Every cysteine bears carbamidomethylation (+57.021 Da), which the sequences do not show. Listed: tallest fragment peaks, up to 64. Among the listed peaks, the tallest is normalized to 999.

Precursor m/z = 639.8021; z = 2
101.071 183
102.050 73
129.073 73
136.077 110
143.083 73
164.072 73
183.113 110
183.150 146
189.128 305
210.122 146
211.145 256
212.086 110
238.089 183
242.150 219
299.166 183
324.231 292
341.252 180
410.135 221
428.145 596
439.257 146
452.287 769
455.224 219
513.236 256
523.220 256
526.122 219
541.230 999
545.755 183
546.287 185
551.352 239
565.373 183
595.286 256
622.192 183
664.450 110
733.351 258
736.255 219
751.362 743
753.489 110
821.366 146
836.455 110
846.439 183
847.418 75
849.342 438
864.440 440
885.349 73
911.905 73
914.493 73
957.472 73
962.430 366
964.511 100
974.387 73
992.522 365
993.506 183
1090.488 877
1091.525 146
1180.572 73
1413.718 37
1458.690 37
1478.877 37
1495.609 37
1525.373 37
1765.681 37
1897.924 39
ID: DGS[Phospho]GELPLLQVA
Match probability: 99%
Modified residues: phosphorylation on S3 | Formula: C52H88N13O22P | Precursor mass error: -0.6 ppm | Share of listed intensity explained: 55% | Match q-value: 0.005 | Neutral mass: 1277.590 Da | Termini: one end was not made by the enzyme | Residues the ladder does not order: D1-E5, L6-P7, V11-A12
Fragment annotation: 101.071 imm Q | 183.150 int LP-CO | 211.145 int LP | 242.150 int LQ | 324.231 int LPL | 428.145 b5-H3PO4 | 452.287 int PLLQ | 526.122 b5 | 541.230 b6-H3PO4 | 736.255 b7 | 751.362 b8-H3PO4 | 753.489 y7 | 849.342 b8 | 864.440 b9-H3PO4 | 962.430 b9 | 992.522 b10-H3PO4 | 1090.488 b10

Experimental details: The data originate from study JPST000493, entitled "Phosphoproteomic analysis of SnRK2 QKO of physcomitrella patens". Recorded for this sample: organism: Physcomitrella patens. Digestion of the proteins employed trypsin. The measurements were made on TripleTOF 5600.